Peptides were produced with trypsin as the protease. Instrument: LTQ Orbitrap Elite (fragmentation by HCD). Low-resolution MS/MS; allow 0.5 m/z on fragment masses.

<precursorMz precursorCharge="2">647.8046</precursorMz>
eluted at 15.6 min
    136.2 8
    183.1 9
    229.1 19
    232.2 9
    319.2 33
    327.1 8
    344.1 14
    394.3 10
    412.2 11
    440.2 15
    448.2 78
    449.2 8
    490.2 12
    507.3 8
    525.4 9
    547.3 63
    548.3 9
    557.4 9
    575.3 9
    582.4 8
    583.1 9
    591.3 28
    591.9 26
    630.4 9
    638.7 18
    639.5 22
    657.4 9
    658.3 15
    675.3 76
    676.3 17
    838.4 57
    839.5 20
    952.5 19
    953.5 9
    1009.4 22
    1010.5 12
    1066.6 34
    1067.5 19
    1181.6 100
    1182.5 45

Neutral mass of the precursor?
Mass (neutral) 1293.595 Da, computed as (m/z − 1.00728) × 2.

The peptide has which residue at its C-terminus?
Arginine, i.e. R.

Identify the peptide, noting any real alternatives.
IDGGNYQVESGR [confident, 99%]

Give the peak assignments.
Imm-Y = 136.2; b2+ = 229.1; y2+ = 232.2; y3+ = 319.2; b5-NH3+ = 440.2; y4+ = 448.2; y4+ iso1 = 449.2; y5+ = 547.3; y5+ iso1 = 548.3; y11-H2O++ = 582.4; y11++ = 591.3; prec-H2O++ = 638.7; y6-H2O+ = 657.4; y6-NH3+ = 658.3; y6+ = 675.3; y6+ iso1 = 676.3; y7+ = 838.4; y7+ iso1 = 839.5; y8+ = 952.5; y8+ iso1 = 953.5; y9+ = 1009.4; y9+ iso1 = 1010.5; y10+ = 1066.6; y10+ iso1 = 1067.5; y11+ = 1181.6; y11+ iso1 = 1182.5

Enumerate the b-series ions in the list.
b2.

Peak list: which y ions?
y2, y3, y4, y5, y6, y7, y8, y9, y10 and y11.

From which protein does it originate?
UPF0251 protein Ccel_0627 (Ccel_0627, B8I784, Ruminiclostridium cellulolyticum), residues 86 to 97.